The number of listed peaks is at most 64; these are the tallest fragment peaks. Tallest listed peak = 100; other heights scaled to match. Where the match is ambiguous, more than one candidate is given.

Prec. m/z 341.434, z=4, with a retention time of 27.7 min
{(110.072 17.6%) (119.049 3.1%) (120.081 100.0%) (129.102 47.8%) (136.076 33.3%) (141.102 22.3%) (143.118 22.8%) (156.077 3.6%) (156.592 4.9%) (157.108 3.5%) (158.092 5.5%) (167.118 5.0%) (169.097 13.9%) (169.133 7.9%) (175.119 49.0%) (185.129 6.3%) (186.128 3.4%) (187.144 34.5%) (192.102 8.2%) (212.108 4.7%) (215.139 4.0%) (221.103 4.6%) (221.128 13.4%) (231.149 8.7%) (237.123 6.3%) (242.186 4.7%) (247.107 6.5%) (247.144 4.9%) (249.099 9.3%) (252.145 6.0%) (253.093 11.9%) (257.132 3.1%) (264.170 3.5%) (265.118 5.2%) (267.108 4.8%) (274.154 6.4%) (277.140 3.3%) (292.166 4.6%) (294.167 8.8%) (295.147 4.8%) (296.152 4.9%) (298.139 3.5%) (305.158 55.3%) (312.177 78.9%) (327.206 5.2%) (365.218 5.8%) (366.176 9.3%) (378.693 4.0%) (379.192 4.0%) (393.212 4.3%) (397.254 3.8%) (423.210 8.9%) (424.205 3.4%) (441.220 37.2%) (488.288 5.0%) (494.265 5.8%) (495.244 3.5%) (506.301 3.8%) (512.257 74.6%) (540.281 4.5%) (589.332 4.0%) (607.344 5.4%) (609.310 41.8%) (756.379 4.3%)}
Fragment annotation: imm. H (110.072); imm. F (120.081); imm. Y (136.076); int PA-28 (141.102); y2^2 (156.592); y1-18 (157.108); y1-17 (158.092); int PA (169.097); y1 (175.119); a2 (187.144); y3-18^2 (212.108); b2 (215.139); int YT-28 (237.123); int YT-18 (247.107); int EH-18 (249.099); int KY-28 (264.170); int YT (265.118); int EH (267.108); int KY (292.166); y2-18 (294.167); y5-18^2 (296.152); int PAE (298.139); y5^2 (305.158); y2 (312.177); y6^2 (378.693); int TKY (393.212); y3-18 (423.210); y3 (441.220); b4-18 (488.288); b4 (506.301); y4 (512.257); int KYTF (540.281); b5-18 (589.332); b5 (607.344); y5 (609.310); y6 (756.379)
Best hit: LTKYTFPAEHR
Est. probability: 99%
Not ruled out: -
Mods: none
Calculated monoisotopic mass: 1361.7092 Da
Backbone bonds with an ion: 8 of 10
Protein's organism: Homo sapiens
Order taken from the database: L1-T2, K3-Y4

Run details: The sample was prepared from Homo sapiens. Fragmentation method: HCD.